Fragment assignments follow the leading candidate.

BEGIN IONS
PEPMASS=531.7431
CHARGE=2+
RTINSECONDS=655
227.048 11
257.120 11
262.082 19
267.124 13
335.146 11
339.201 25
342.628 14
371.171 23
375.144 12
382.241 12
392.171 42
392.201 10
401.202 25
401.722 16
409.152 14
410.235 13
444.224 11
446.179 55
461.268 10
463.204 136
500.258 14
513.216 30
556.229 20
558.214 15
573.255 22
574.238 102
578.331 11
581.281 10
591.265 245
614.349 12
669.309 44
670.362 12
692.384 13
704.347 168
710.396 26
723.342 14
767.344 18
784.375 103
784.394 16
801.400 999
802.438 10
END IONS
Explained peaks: 335.15: y2; 392.17: y3; 463.20: y4; 591.27: y5; 704.35: y6; 801.40: y7; 401.20: y7^2; 262.08: b2; 375.14: y3-NH3; 446.18: y4-NH3; 574.24: y5-NH3; 784.38: y7-NH3; 339.20: internal PLQ; 371.17: internal C(cam)PL; 410.24: internal PLQA
First choice: TC(cam)PLQAGC(cam)R (secure, 99%)
Calculated monoisotopic mass: 1061.4746 Da | Precursor mass error: -2.8 ppm | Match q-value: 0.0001 | Neutral mass: 1061.472 Da | Order not shown by the fragments: T1-C2, C8-R9

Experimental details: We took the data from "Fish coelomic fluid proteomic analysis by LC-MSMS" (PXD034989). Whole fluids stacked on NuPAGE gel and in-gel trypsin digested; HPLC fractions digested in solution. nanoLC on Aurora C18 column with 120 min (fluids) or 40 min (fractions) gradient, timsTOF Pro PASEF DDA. Enzyme used for proteolysis: trypsin. Mass spectrometer: timsTOF Pro.